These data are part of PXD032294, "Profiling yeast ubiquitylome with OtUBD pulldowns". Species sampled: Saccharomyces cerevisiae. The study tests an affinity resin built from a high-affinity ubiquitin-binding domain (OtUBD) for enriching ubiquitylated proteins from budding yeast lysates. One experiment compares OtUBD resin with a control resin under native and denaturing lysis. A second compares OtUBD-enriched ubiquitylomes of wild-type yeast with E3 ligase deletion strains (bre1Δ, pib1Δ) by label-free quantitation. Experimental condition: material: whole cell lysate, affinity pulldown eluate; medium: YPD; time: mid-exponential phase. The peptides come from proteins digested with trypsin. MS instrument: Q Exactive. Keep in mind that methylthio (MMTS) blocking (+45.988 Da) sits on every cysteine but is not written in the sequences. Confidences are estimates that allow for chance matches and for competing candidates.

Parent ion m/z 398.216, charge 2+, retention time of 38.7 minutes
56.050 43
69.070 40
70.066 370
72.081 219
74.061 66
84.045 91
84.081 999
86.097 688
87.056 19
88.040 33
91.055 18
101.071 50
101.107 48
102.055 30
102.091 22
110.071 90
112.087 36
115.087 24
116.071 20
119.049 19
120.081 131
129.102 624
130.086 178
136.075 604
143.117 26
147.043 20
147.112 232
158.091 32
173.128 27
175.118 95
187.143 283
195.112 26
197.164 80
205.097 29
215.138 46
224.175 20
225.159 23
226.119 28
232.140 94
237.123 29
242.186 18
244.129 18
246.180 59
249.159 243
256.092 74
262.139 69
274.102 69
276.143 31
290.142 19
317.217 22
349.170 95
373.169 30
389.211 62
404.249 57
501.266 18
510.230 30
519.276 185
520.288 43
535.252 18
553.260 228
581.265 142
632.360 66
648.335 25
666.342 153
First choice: YIDSAVK 99%
PTMs: none
Theoretical neutral mass: 794.4174 Da
Share of listed intensity explained: 62%
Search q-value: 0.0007
Protein match: Serine hydroxymethyltransferase, mitochondrial (SHM1, P37292)
Location: 431-437
Species: Saccharomyces cerevisiae
Order not shown by the fragments: none
Fragment assignments: 147.11 [y1], 246.18 [y2], 317.22 [y3], 404.25 [y4], 519.28 [y5], 632.36 [y6], 129.10 [y1-H2O], 130.09 [y1-NH3], 501.27 [y5-H2O], 249.16 [a2], 389.21 [prec-H2O 2+], 256.09 [internal-DSA-H2O], 274.10 [internal-DSA], 373.17 [internal-DSAV], 72.08 [Imm-V], 84.08 [Imm-K-NH3], 86.10 [Imm-L/I], 88.04 [Imm-D], 101.11 [Imm-K], 136.08 [Imm-Y]
Probably co-isolated: KLGFSDK [z=2] - 242.19 [b2], 262.14 [y2], 349.17 [y3], 553.26 [y5], 648.34 [b6], 666.34 [y6]